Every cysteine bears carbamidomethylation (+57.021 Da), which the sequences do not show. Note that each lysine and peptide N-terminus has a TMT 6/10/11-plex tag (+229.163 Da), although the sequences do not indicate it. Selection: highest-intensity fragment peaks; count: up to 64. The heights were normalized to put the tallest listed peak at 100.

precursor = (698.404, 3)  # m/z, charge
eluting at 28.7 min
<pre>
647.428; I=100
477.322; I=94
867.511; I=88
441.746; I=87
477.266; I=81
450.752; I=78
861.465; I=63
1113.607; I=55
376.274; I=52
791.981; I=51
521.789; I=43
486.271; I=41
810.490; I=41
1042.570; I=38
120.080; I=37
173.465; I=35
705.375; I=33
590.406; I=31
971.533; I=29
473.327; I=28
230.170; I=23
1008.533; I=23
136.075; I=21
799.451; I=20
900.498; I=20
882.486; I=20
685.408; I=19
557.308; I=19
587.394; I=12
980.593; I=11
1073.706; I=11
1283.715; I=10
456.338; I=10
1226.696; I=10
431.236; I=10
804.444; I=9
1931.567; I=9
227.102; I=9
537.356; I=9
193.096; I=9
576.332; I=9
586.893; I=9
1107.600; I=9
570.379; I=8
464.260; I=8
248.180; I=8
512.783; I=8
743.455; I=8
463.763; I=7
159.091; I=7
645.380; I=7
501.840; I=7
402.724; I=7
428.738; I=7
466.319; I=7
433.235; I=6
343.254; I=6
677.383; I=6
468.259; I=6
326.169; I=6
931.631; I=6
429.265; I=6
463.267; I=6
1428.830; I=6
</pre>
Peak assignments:
y1	376.274
y2	477.322
y3	590.406
y4	647.428
y5	810.490
y6	867.511
y7	980.593
b1	343.254
b2	456.338
b3	570.379
b4	685.408
b5	799.451
b6	900.498
b7	971.533
b8	1042.570
b9	1113.607
b10	1226.696
b11	1283.715
b6-H2O	882.486
imm. Y	136.075
cleaved tag	230.170
First choice: LINDNTAAALGYGITK, confident
PTMs: only the fixed ones
Calculated mass: 2092.1934 Da
Bond coverage: 15 of 15
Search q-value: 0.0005
Source protein: Uncharacterized protein (CTHT_0029880, G0S8H3)
Residues: 169-184
Taxon: Chaetomium thermophilum
Precursor neutral mass: 2092.190 Da
Stretches of unproven order: none

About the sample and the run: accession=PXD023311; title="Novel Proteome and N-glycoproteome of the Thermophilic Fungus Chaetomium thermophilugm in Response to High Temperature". Biological source: Thermochaetoides thermophila. Experimental condition: strain: CGMCC 3.17990; material: mycelium; medium: CCM medium; time: 3 days growth; temperature: 30, 50 and 55 °C mixed in one TMT set; fraction: 16. Protein cleavage by trypsin. MS instrument: Q Exactive Plus | fragmentation: HCD.